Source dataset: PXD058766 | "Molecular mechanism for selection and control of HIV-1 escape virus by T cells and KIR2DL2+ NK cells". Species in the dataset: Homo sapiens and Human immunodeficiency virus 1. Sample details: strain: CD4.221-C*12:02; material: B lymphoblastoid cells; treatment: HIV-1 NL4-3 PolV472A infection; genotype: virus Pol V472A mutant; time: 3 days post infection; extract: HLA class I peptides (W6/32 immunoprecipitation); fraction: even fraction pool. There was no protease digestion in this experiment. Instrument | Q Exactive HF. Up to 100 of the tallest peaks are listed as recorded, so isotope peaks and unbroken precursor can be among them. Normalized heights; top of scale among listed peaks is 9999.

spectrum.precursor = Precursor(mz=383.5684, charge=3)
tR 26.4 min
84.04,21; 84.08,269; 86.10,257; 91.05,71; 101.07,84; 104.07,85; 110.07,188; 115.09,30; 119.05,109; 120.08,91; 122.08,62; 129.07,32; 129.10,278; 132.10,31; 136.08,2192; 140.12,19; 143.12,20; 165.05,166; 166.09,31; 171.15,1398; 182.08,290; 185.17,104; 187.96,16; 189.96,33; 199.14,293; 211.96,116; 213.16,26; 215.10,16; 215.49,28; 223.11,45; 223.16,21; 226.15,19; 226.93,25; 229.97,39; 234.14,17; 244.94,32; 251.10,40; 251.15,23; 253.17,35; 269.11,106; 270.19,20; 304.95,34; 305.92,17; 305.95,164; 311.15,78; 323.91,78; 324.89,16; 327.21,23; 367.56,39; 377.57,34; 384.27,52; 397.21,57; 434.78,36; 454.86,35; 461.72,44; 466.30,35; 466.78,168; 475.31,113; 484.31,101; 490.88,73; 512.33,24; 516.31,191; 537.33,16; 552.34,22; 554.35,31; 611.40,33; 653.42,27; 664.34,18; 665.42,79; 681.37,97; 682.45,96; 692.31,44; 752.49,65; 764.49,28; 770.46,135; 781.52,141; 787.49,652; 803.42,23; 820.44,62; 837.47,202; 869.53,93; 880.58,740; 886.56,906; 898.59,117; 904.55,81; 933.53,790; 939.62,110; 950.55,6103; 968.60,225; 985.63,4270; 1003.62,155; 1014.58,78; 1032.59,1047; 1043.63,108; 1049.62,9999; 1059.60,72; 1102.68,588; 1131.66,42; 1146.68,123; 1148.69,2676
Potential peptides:
#1 VVIRQRKSY - secure, 99%
Mods: none | Chemical formula: C51H89N17O13 | Error: +0.7 ppm | Matched intensity: 72% | Bond coverage: 7 of 8 | Source protein: Large ribosomal subunit protein uL14 (RPL23, P62829) | Position in protein: 80-88 | Species: Homo sapiens | Precursor neutral mass: 1147.683 Da
Peak identities:
84.04  immonium Q-NH3
84.08  immonium K-NH3
86.10  immonium L/I
101.07  immonium Q
136.08  immonium Y
171.15  a2
182.08  y1
185.17  internal VI-CO
199.14  b2
213.16  internal VI
226.15  b4-NH3++
251.10  y2-H2O
269.11  y2
270.19  internal IR
377.57  parent-H2O+++
397.21  y3
466.78  y7-H2O++
475.31  b8-H2O++
484.31  b8++
516.31  y8-H2O++
554.35  internal IRQR
664.34  y5-NH3
681.37  y5
752.49  b6
820.44  y6-NH3
837.47  y6
880.58  b7
933.53  y7-NH3
950.55  y7
1032.59  y8-NH3
1049.62  y8
1148.69  parent